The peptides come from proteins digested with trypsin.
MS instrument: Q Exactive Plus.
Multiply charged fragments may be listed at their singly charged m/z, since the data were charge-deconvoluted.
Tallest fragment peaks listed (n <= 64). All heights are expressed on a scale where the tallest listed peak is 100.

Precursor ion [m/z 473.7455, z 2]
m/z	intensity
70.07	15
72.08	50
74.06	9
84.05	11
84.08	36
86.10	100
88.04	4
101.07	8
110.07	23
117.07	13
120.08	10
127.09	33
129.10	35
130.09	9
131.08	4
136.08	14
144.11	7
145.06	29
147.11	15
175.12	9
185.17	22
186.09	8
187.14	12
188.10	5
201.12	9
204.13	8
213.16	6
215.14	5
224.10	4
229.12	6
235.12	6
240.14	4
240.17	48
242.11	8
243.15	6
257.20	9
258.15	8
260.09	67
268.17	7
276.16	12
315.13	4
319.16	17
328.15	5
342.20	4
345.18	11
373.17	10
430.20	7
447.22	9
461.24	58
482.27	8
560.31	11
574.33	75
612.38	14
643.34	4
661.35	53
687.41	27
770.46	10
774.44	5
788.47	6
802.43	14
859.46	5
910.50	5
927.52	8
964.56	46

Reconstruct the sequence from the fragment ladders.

Precursor record: m/z 473.7455 | charge 2+ | neutral mass 945.476 Da.

Start at 19.018 (water plus a proton) and follow the y series from the C-terminus:
y1 147.11: +128.09 = K
y2 276.16: +129.05 = E
y4 461.24: +185.08 = possibly A + N, or G + Q (order not shown)
y5 574.33: +113.09 = L/I
y6 687.41: +113.08 = L/I
y7 802.43: +115.02 = D
y8 859.46: +57.03 = G
What remains between the final y ion and the whole peptide (MH+)? 87.02 = S

The b ions, taken from the N-terminus, build up from a proton (1.007):
b2 145.06: +144.05 = possibly G + S (order not shown)
b3 260.09: +115.03 = D
b4 373.17: +113.08 = L/I

So far the sequence reads SGDLL[185.08 Da]EK, with masses in place of the unread parts. I and L are not distinguished.

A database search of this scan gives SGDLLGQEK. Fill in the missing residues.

185.08: GQ, 185.080 by calculation
Peptide mass: 945.477 Da (calculated).

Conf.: very strong
Labelled peaks:
| m/z | ion |
|---|---|
| 84.05 | Imm-E-H2O |
| 84.08 | Imm-K-NH3 |
| 86.10 | Imm-L/I |
| 88.04 | Imm-D |
| 101.07 | Imm-Q |
| 117.07 | a2+ |
| 129.10 | y1-H2O+ |
| 130.09 | y1-NH3+ |
| 145.06 | b2+ |
| 147.11 | y1+ |
| 258.15 | y2-H2O+ |
| 260.09 | b3+ |
| 276.16 | y2+ |
| 315.13 | internal GQE |
| 342.20 | internal DLL |
| 345.18 | a4+ |
| 373.17 | b4+ |
| 461.24 | y4+ |
| 574.33 | y5+ |
| 687.41 | y6+ |
| 802.43 | y7+ |
| 859.46 | y8+ |